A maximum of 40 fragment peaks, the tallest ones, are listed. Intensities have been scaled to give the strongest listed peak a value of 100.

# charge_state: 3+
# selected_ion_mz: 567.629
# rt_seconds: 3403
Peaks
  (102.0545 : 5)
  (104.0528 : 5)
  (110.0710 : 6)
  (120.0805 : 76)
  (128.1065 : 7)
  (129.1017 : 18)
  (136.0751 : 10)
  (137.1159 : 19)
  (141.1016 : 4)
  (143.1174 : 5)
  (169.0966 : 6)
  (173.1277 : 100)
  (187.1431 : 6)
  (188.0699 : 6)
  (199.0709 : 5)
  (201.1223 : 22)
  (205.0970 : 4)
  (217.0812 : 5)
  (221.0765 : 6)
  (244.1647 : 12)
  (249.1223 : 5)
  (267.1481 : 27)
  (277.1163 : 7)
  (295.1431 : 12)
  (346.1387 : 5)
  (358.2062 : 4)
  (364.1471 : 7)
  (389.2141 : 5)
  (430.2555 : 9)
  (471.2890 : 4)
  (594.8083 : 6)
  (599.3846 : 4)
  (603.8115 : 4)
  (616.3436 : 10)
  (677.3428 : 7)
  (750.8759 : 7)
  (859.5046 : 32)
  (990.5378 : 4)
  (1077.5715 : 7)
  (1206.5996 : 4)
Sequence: SIFFESMPYKLNPK [firm]
Mods: none
Calculated monoisotopic mass: 1699.8644 Da
Explained intensity: 85%
Bond coverage: 10 of 13
Precursor neutral mass: 1699.865 Da
Residues whose order the peaks leave open: S1-I2, P8-Y9, P13-K14
Fragment matches: 102.0545 [Imm-E] | 104.0528 [Imm-M] | 120.0805 [Imm-F] | 129.1017 [y1-H2O] | 136.0751 [Imm-Y] | 173.1277 [a2] | 199.0709 [internal-ES-H2O] | 201.1223 [b2] | 217.0812 [internal-ES] | 244.1647 [y2] | 249.1223 [internal-FE-CO] | 267.1481 [internal-FF-CO] | 277.1163 [internal-FE] | 295.1431 [internal-FF] | 346.1387 [internal-FES-H2O] | 358.2062 [y3] | 364.1471 [internal-FES] | 389.2141 [internal-PYK] | 430.2555 [y7++] | 471.2890 [y4] | 594.8083 [y10-H2O++] | 599.3846 [y5] | 603.8115 [y10++] | 616.3436 [internal-PYKLN] | 677.3428 [y11++] | 750.8759 [y12++] | 859.5046 [y7] | 990.5378 [y8] | 1077.5715 [y9]

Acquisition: Sample origin: Homo sapiens. The sample: material: cell lysate; method: SILAC, Q Exactive; silac pair: MCF-10A vs MCF-7. Spectra were acquired by HCD fragmentation.